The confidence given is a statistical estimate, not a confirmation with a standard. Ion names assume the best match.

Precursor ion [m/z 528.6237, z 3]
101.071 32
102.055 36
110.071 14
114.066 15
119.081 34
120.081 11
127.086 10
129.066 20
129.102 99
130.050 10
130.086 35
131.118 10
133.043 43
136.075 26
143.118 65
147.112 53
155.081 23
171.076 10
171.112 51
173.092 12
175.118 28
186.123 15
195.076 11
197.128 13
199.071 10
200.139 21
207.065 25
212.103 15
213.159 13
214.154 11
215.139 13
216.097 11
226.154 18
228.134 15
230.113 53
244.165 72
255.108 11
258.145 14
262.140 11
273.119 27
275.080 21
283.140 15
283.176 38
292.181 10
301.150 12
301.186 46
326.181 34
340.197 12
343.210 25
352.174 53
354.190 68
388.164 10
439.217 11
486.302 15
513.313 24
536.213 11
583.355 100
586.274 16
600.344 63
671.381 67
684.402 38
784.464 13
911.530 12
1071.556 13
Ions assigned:
147.112: y1
244.165: y2
301.186: y3
486.302: y5
583.355: y6
292.181: y6++
684.402: y7
911.530: y9
1071.556: y10
171.112: b2
129.102: y1-H2O
130.086: y1-NH3
226.154: y2-H2O
283.176: y3-H2O
143.118: a2
283.140: internal-ATQ-H2O
301.150: internal-ATQ
340.197: internal-PGKG
388.164: internal-IC(cam)N
101.071: imm. Q
133.043: imm. C(cam)
Best hit: VATQIC(cam)NITPGKGPK
How sure: very strong
Molecular formula: C68H118N20O21S
Mass error: -0.5 ppm
Cleavages seen: 9 of 14
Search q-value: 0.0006
Observed mass: 1582.849 Da
Cleavage: one end was not made by the enzyme
Order not shown by the fragments: V1-A2, T3-I5, N7-I8, G11-K12

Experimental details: The sample was prepared from Rattus norvegicus. Sample conditions: method: nanoLC-MS/MS, data-dependent acquisition, label-free. For digestion, trypsin was used.